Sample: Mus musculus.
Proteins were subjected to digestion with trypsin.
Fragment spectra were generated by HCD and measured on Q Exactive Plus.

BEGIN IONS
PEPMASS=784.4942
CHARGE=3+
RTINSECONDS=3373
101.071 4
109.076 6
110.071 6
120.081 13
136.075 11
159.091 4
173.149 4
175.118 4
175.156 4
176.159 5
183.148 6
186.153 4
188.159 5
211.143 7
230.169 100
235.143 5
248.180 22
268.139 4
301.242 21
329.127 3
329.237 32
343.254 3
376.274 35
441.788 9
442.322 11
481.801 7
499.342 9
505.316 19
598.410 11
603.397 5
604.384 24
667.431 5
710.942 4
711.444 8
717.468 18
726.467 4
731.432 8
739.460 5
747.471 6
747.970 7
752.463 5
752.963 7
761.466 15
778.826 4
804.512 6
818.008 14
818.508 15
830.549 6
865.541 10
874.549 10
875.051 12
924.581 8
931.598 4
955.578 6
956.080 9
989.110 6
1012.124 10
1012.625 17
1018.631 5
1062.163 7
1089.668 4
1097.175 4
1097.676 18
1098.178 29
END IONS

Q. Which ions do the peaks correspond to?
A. y1 +K[+229.1629] 376.274, y2 +E 505.316, y3 +V 604.384, y4 +I 717.468, y5 +I 830.549, y6 +T 931.598, y7 +S 1018.631, y15++ 955.578, y16++ +L 1012.124, b1 +[+229.1629]-V 329.237, b2 +L 442.322, b3 +G 499.342, b4 +V 598.410, b5 +Q 726.467, b6++ +R 441.788, b9++ +PLL 603.397, b10++ +Q 667.431, b11++ +S 710.942, b12++ +T 761.466, b13++ +I 818.008, b14++ +I 874.549, b6-NH3 865.541, b7-NH3++ 481.801, b12-H2O++ 752.463, a1 301.242, precursor-NH3+++ 778.826, internal-PL-CO 183.148, internal-PL 211.143, immonium Q 101.071, tag ion 230.169, b12-H2O++ 13C 752.963, b13++ 13C 818.508, b14++ 13C 875.051, y15++ 13C 956.080, y16++ 13C 1012.625

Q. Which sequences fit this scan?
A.
#1 [+229.1629]-VLGVQRPLLQSTIIVEK[+229.1629] - almost certain

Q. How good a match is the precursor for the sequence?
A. Error -4.7 ppm vs. calculated m/z 784.4979.

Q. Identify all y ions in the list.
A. y1, y2, y3, y4, y5, y6, y7, y15 and y16.

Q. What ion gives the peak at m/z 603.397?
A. You are looking at b9++ at m/z 603.397, which corresponds to the first 9 residues (VLGVQRPLL), charge 2+.